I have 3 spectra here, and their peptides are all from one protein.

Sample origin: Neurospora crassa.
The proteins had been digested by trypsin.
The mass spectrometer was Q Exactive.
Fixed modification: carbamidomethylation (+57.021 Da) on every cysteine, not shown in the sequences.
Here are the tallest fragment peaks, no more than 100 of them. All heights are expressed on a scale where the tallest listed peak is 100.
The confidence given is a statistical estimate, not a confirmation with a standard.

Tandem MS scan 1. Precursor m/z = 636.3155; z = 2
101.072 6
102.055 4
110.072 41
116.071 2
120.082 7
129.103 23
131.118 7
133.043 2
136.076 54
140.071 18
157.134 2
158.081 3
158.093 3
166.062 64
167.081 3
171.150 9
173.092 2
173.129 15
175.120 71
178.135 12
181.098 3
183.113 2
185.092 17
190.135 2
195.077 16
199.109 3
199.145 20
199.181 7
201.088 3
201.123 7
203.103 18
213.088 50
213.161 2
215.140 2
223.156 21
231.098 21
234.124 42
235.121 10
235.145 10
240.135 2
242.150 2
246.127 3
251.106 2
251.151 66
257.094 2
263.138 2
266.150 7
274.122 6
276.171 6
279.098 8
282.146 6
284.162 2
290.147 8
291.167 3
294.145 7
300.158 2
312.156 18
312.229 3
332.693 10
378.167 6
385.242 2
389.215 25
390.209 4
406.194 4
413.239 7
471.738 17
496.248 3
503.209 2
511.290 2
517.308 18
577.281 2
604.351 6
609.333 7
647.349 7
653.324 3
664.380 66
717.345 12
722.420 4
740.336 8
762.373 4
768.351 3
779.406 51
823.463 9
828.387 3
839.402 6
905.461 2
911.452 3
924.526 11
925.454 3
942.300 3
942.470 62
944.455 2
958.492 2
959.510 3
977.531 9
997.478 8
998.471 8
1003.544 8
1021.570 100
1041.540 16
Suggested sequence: ETVYDFKVDR - high, 99%
What each peak is: {"102.055": "a1", "120.082": "immonium F", "136.076": "immonium Y", "158.093": "y1-NH3", "173.129": "int. TV-CO", "175.120": "y1", "183.113": "int. TV-H2O", "201.123": "int. TV", "203.103": "a2", "213.088": "b2-H2O", "231.098": "b2", "235.145": "int. VY-CO", "263.138": "int. VY", "276.171": "int. FK", "279.098": "int. YD", "290.147": "y2", "312.156": "b3-H2O", "332.693": "y5²⁺", "378.167": "int. VYD", "389.215": "y3", "390.209": "y6²⁺", "471.738": "y7²⁺", "517.308": "y4", "647.349": "y5-NH3", "664.380": "y5", "762.373": "y6-NH3", "779.406": "y6", "942.470": "y7", "1041.540": "y8"}

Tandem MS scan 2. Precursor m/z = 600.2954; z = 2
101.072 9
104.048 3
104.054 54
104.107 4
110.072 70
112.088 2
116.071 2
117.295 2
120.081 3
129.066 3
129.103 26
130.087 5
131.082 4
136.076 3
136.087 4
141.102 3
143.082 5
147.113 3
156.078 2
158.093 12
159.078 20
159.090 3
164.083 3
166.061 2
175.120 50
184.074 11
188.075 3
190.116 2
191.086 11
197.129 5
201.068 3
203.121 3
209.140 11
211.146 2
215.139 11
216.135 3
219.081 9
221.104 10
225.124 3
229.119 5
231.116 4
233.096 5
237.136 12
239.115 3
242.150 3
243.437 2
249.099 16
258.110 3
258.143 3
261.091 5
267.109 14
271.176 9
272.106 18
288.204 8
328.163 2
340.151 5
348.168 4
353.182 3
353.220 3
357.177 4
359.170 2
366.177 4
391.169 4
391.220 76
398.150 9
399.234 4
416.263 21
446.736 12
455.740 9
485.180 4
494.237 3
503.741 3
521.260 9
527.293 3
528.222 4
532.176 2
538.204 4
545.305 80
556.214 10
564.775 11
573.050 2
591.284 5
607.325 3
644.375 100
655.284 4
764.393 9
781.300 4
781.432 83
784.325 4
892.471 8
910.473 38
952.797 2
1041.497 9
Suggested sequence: ASMEHVEQIR - high, 99%
What each peak is: {"101.072": "immonium Q", "104.054": "immonium M", "110.072": "immonium H", "112.088": "immonium R-NH3", "131.082": "a2", "158.093": "y1-NH3", "159.078": "b2", "175.120": "y1", "191.086": "int. SM-CO", "201.068": "int. SM-H2O", "209.140": "int. HV-CO", "219.081": "int. SM", "229.119": "int. VE", "233.096": "int. ME-CO", "237.136": "int. HV", "239.115": "int. EH-CO", "242.150": "int. QI", "249.099": "int. EH-H2O", "258.110": "int. EQ", "261.091": "int. ME", "267.109": "int. EH", "271.176": "y2-NH3", "272.106": "b3-H2O", "288.204": "y2", "348.168": "int. EHV-H2O", "357.177": "int. VEQ", "366.177": "int. EHV", "391.220": "y6²⁺", "398.150": "int. MEH", "399.234": "y3-NH3", "416.263": "y3", "446.736": "y7-H2O²⁺", "455.740": "y7²⁺", "485.180": "int. SMEH", "494.237": "int. HVEQ", "521.260": "y8²⁺", "527.293": "y4-H2O", "528.222": "a5", "538.204": "b5-H2O", "545.305": "y4", "556.214": "b5", "564.775": "y9²⁺", "591.284": "prec-H2O²⁺", "644.375": "y5", "655.284": "b6", "764.393": "y6-NH3", "781.432": "y6", "784.325": "b7", "892.471": "y7-H2O", "910.473": "y7", "1041.497": "y8"}

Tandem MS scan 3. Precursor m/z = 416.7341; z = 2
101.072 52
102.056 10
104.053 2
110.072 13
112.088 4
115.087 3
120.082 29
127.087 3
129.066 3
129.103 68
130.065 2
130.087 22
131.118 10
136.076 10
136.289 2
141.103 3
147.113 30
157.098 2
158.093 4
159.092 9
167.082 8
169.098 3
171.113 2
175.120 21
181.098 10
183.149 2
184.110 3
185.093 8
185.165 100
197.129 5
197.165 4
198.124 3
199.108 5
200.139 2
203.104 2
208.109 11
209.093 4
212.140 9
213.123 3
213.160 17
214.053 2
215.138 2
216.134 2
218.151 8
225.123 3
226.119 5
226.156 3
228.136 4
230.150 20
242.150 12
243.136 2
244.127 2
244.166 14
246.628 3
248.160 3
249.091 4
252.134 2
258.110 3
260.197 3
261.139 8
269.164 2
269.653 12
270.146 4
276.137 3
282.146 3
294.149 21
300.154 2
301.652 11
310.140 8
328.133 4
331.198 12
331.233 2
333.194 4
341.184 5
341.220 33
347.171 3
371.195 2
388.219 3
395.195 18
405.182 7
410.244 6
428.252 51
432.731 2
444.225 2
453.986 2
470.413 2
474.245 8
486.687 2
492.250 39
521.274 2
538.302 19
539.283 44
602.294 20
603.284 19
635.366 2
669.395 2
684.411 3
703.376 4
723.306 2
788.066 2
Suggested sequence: VLQPTM[+15.9949]K - fairly high, 95%
What each peak is: {"101.072": "immonium Q", "104.053": "immonium M", "129.103": "y1-H2O", "130.087": "y1-NH3", "147.113": "y1", "185.165": "a2", "213.160": "b2", "230.150": "y2-CH4SO", "246.628": "y4²⁺", "276.137": "y2-H2O", "294.149": "y2", "301.652": "y5-H2O²⁺", "331.198": "y3-CH4SO", "341.220": "b3", "395.195": "y3", "428.252": "y4-CH4SO", "492.250": "y4", "602.294": "y5-H2O", "603.284": "y5-NH3", "669.395": "y6-CH4SO"}

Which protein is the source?
inositol-3-phosphate synthase (inl, Q1K6Y9).

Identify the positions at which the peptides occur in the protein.
ETVYDFKVDR (65-74), VLQPTMK (176-182), ASMEHVEQIR (221-230).

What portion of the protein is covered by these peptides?
5% coverage, from 27 of 537 residues.